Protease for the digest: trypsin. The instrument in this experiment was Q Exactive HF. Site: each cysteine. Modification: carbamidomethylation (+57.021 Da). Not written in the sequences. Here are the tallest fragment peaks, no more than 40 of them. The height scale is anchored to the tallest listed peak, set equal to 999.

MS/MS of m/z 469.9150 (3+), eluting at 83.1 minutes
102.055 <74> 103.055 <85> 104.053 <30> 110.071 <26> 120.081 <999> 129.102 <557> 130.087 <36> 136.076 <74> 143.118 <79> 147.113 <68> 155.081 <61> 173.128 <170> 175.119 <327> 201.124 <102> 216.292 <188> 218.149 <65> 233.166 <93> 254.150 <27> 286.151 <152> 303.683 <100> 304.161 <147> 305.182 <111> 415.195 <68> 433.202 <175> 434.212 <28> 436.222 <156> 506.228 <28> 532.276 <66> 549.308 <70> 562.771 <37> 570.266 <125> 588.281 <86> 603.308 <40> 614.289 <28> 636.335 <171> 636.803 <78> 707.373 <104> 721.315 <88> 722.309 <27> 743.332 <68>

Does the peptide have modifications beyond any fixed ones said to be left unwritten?
Nope.

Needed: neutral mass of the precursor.
Take the m/z, subtract 1.00728, multiply what remains by 3, and you get 1406.723 Da.

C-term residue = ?
K (lysine).

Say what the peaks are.
y1 147.113, y2 218.149, y3 305.182, y4 436.222, y5 549.308, y6 636.335, y7 707.373, b6 588.281, y1-H2O 129.102, y1-NH3 130.087, y2-NH3 201.124, y5-NH3 532.276, b6-H2O 570.266, M immonium 104.053

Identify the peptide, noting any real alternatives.
- QAISMGLASIMSAK	0.99

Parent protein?
Glucosamine-6-phosphate deaminase (nagB, Q8DV70), residues 170 to 183.